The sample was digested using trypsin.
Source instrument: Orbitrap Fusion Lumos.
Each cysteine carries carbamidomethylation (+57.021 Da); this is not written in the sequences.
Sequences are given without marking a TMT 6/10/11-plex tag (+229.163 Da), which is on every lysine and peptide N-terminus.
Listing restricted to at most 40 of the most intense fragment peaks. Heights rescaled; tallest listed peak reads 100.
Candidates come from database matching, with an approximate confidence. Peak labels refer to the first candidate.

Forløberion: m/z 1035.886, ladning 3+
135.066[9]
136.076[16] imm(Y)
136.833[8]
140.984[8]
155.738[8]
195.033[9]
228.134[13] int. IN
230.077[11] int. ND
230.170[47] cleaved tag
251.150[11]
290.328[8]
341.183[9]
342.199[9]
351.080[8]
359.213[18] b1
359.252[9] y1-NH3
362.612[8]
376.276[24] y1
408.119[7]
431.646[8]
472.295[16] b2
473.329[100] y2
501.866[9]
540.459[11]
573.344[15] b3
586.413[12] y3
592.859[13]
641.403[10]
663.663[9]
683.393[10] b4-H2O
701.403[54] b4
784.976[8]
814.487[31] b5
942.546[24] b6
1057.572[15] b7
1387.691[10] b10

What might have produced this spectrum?
EITQIQDTNDINDITYADLNLPK
Confidence: 0.99

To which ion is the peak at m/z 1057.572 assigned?
Assignment for m/z 1057.572: b7, i.e. the first 7 residues (EITQIQD), charge 1+.

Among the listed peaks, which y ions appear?
y1, y2 and y3.

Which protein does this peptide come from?
Tyrosine-protein phosphatase non-receptor type substrate 1 (Ptpns1, Q2M4I8), residues 421 to 443; it is shared, with other genes numbering 1.

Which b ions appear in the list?
b1, b2, b3, b4, b5, b6, b7 and b10.